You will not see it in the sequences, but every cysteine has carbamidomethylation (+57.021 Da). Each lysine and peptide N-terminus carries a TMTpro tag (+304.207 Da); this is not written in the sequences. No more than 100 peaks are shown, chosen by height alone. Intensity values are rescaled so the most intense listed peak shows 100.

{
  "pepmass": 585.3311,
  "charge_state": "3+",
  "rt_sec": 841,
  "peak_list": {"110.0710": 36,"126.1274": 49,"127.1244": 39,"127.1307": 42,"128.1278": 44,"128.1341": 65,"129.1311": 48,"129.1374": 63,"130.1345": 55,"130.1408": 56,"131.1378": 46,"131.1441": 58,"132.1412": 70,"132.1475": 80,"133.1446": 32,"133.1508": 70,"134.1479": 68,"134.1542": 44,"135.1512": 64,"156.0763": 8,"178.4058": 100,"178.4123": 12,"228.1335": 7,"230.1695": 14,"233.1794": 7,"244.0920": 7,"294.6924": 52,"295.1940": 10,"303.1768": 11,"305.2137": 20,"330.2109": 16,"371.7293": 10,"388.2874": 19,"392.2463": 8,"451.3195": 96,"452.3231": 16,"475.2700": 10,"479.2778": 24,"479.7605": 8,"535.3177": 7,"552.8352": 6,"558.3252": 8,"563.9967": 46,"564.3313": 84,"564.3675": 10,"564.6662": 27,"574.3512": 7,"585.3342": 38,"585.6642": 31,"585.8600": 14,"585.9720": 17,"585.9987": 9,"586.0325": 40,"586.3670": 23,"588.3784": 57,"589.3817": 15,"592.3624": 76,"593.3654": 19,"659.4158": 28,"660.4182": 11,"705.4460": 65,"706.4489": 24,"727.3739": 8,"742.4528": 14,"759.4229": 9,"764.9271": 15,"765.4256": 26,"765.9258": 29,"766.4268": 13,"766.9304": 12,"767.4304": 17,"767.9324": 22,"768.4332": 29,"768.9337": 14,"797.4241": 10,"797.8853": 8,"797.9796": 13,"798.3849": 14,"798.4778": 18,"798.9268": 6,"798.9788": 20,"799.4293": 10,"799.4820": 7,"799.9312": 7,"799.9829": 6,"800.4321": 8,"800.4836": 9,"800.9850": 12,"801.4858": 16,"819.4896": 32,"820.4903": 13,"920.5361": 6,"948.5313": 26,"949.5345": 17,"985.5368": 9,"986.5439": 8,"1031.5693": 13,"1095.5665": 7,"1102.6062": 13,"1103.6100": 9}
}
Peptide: SSLLNEM[Oxidation]AHK
Match probability: 99%
Other possibilities: none
PTMs: oxidation on M7 | Chemical formula: C63[13C]14H130N16[15N]4O23S | Precursor error: +1.4 ppm | Matched intensity: 75% | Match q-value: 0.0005 | Protein match: Importin-11 (IPO11, Q9UI26) | Location: 807-816 | Taxon: Homo sapiens | Precursor neutral mass: 1752.971 Da | Stretches of unproven order: none
Assigned peaks: 451.32 (y1); 588.38 (y2); 294.69 (y2^2+); 659.42 (y3); 330.21 (y3^2+); 392.25 (b1); 479.28 (b2); 592.36 (b3); 705.45 (b4); 819.49 (b5); 948.53 (b6); 1095.57 (b7); 742.45 (y4-CH4SO); 985.54 (y6-CH4SO); 574.35 (b3-H2O); 801.49 (b5-H2O); 1031.57 (b7-CH4SO); 1102.61 (b8-CH4SO); 564.37 (a3); 920.54 (a6); 564.00 (precursor-CH4SO^3+); 585.33 (precursor^3+); 110.07 (imm(H)); 305.21 (whole tag); 126.13 (tag reporter); 127.12 (tag reporter); 127.13 (tag reporter); 128.13 (tag reporter); 128.13 (tag reporter); 129.13 (tag reporter); 129.14 (tag reporter); 130.13 (tag reporter); 130.14 (tag reporter); 131.14 (tag reporter); 131.14 (tag reporter); 132.14 (tag reporter); 132.15 (tag reporter); 133.14 (tag reporter); 133.15 (tag reporter); 134.15 (tag reporter); 134.15 (tag reporter); 135.15 (tag reporter); 295.19 (y2^2+ M+1); 452.32 (y1 M+1); 564.33 (precursor-CH4SO^3+ M+1); 564.67 (precursor-CH4SO^3+ M+2); 585.66 (precursor^3+ M+1); 586.00 (precursor^3+ M+2); 589.38 (y2 M+1); 593.37 (b3 M+1); 660.42 (y3 M+1); 706.45 (b4 M+1); 820.49 (b5 M+1); 949.53 (b6 M+1); 986.54 (y6-CH4SO M+1); 1103.61 (b8-CH4SO M+1)

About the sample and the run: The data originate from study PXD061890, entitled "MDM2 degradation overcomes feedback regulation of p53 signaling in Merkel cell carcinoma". Derived from Homo sapiens. The proteins were cleaved with trypsin. Spectra were recorded on Orbitrap Fusion Lumos using HCD fragmentation.